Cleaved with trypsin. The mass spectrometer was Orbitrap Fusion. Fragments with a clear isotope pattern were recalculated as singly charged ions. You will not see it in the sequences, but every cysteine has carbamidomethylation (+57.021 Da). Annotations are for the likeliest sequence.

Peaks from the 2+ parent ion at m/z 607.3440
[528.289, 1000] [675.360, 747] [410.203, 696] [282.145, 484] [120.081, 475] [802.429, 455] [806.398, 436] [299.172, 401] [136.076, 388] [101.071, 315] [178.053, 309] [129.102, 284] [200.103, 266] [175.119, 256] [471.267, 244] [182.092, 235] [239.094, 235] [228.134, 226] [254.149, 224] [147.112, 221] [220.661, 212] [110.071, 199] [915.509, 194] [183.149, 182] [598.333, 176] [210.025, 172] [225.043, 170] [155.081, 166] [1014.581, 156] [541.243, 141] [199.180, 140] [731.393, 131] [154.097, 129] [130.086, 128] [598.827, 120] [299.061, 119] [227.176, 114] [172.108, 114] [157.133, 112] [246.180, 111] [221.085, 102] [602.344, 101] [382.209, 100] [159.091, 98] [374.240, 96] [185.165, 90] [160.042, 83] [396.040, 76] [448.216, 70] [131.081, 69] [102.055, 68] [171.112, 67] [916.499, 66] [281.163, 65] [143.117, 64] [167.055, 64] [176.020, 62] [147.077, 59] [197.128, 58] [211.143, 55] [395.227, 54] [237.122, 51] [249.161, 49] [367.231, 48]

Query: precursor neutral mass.
With 1.00728 as the proton mass, (m/z − 1.00728) × 2 = 1212.673 Da.

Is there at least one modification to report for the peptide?
The answer is no.

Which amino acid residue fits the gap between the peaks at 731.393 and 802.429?
The peaks are 71.036 apart, matching alanine (A) with residue mass 71.037.

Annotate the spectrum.
147.112 y1, 246.180 y2, 374.240 y4, 602.344 y6, 731.393 y7, 802.429 y8, 915.509 y9, 1014.581 y10, 200.103 b2, 299.172 b3, 129.102 y1-18, 130.086 y1-17, 182.092 b2-18, 281.163 b3-18, 282.145 b3-17, 395.227 b4-17, 101.071 a1, 172.108 a2, 598.333 parent-18^2+, 598.827 parent-17^2+, 228.134 int. GAV, 102.055 immonium E

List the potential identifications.
QAVLAEVEGAVK
Probability: 0.99

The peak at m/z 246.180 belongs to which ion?
That's y2 at m/z 246.180, in other words the last 2 residues (VK), charge 1+.

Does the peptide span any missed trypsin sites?
There are none.

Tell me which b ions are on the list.
b2 and b3.